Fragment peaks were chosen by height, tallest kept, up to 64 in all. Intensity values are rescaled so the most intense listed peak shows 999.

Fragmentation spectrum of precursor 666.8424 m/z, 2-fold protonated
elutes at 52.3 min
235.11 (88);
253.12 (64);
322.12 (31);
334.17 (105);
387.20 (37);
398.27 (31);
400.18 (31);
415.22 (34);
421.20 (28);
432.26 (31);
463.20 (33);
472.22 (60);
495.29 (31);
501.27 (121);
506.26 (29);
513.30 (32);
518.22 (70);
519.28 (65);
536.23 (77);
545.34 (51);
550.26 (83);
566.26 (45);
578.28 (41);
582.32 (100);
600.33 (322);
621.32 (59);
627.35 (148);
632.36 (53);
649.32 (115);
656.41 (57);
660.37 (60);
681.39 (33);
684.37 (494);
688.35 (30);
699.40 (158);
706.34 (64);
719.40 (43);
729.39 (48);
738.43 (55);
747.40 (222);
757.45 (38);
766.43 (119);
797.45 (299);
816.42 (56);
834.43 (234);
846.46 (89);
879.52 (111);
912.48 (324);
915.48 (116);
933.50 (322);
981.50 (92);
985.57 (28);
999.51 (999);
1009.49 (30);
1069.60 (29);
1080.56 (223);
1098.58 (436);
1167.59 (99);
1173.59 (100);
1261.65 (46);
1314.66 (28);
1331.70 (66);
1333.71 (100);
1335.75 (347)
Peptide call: AYVSDLGKVFSF (confidence 0.99)
Formula: C64H93N13O18
Theoretical neutral mass: 1331.6762 Da
Error: -4.4 ppm
Explained intensity: 62%
Cleavages seen: 11 of 11
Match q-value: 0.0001
Protein match: E3 ISG15--protein ligase HERC5 (HERC5, Q9UII4)
Residues: 309-320
Precursor neutral mass: 1331.670 Da
Residues whose order the peaks leave open: none
Explained peaks: 253.12 (y2), 400.18 (y3), 627.35 (y5), 684.37 (y6), 797.45 (y7), 912.48 (y8), 999.51 (y9), 1098.58 (y10), 1261.65 (y11), 235.11 (b2), 334.17 (b3), 421.20 (b4), 536.23 (b5), 649.32 (b6), 706.34 (b7), 834.43 (b8), 933.50 (b9), 1080.56 (b10), 1167.59 (b11), 981.50 (y9-H2O), 518.22 (b5-H2O), 816.42 (b8-H2O), 915.48 (b9-H2O), 621.32 (a6), 398.27 (internal LGKV), 415.22 (internal VSDL), 432.26 (internal GKVF)

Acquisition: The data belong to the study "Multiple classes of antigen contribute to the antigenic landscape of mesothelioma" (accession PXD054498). Sampled organism(s): Homo sapiens. Undigested sample; no protease applied. Data were collected on Bruker Daltonics timsTOF series.